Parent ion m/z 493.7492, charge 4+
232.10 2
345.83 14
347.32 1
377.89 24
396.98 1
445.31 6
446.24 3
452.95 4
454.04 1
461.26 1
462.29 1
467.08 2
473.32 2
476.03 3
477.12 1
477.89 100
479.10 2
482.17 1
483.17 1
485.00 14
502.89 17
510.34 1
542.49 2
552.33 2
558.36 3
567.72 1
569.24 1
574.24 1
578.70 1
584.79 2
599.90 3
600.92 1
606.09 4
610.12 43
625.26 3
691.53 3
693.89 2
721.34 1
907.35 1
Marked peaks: 477.89 (y3), 377.89 (y5++), 485.00 (y7++), 542.49 (y8++), 599.90 (y9++), 445.31 (b6++), 502.89 (b7++), 610.12 (b9++), 691.53 (b10++), 558.36 (a3)
First choice: (tmt)-RAESTDDVDYIM(ox)RR (high)
Formula: C78[13C]4H135N24[15N]O29S
Precursor mass error: -0.3 ppm
Intensity explained: 77%
Protein: Carbamoyl phosphate synthase arginine-specific large chain (CPA2, P03965)
Location: 1048-1061
Protein's organism: Saccharomyces cerevisiae
Measured neutral mass: 1970.968 Da
Stretches of unproven order: R1-T5, V8-D9, M12-R14

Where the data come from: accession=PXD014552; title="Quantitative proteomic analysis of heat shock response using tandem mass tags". Biological source: Saccharomyces cerevisiae. Sample details: run type: fraction series; method: TMT 2-plex, multinotch SPS-MS3, Orbitrap Fusion; fraction: fraction 8. Fragment m/z values are accurate only to about 0.5.